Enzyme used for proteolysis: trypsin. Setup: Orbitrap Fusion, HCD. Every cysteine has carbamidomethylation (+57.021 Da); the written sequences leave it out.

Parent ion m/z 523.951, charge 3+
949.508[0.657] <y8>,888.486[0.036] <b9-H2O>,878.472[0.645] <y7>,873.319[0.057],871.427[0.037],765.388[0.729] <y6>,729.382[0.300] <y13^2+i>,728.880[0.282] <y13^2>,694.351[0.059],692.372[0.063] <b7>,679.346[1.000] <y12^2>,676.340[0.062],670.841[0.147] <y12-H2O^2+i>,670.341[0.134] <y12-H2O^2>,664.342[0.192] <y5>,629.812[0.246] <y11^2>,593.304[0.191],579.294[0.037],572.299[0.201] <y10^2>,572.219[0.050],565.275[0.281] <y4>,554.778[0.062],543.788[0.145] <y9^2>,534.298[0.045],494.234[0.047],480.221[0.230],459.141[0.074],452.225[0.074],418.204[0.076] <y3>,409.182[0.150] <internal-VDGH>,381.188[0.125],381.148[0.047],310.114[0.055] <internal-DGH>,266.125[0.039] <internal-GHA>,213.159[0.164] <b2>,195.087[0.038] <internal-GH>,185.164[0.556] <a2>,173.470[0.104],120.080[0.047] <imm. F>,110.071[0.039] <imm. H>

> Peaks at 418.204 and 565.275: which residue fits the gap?
For a gap of 147.071, the match is phenylalanine (F), with residue mass 147.068.

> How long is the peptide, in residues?
The peptide has 14 residues.

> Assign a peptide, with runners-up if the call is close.
LVVDGHAITVFNER, secure

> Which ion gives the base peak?
Ion y12^2 is the peak at m/z 679.346: the last 12 residues (VDGHAITVFNER), charge 2+.

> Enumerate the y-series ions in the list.
y3, y4, y5, y6, y7, y8, y9, y10, y11, y12 and y13.

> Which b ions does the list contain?
b2 and b7.

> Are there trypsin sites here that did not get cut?
Zero.